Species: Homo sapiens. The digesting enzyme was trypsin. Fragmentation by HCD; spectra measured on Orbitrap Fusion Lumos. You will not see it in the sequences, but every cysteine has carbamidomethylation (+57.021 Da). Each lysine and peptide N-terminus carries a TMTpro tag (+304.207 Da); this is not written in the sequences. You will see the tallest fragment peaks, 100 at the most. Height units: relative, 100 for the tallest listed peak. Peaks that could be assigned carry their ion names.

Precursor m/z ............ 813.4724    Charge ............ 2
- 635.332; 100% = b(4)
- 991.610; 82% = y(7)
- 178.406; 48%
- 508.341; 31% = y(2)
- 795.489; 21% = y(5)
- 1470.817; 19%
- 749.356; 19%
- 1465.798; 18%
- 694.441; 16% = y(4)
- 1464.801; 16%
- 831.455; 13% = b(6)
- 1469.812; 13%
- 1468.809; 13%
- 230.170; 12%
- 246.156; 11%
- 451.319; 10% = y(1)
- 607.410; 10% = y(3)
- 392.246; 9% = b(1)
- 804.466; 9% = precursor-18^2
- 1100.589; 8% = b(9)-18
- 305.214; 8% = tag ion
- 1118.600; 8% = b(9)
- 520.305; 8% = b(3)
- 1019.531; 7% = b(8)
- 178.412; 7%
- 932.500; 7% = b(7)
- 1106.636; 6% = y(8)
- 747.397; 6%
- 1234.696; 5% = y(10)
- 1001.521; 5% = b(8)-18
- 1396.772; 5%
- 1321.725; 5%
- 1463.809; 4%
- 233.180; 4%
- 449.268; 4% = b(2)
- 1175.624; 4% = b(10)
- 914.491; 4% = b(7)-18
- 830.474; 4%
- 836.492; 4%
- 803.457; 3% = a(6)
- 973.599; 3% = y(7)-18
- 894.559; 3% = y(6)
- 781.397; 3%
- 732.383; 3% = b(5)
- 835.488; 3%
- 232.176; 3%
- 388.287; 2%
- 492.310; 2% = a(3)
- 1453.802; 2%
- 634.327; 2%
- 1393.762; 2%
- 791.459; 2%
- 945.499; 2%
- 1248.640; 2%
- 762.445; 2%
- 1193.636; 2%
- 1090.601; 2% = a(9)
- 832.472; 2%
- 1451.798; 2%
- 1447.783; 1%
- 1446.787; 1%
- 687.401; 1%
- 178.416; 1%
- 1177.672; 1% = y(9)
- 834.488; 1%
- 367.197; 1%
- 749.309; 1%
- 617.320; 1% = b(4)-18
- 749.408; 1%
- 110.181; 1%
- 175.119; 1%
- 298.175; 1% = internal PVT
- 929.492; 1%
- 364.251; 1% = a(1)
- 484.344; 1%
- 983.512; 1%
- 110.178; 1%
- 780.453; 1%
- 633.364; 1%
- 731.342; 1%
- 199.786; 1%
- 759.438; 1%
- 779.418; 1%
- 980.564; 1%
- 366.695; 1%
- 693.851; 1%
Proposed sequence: SGADPVTSVGK
Posterior probability: 0.99
Close rivals: none
Modifications: only the fixed ones
Error: +1.3 ppm
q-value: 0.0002
Observed mass: 1624.930 Da
Order taken from the database: none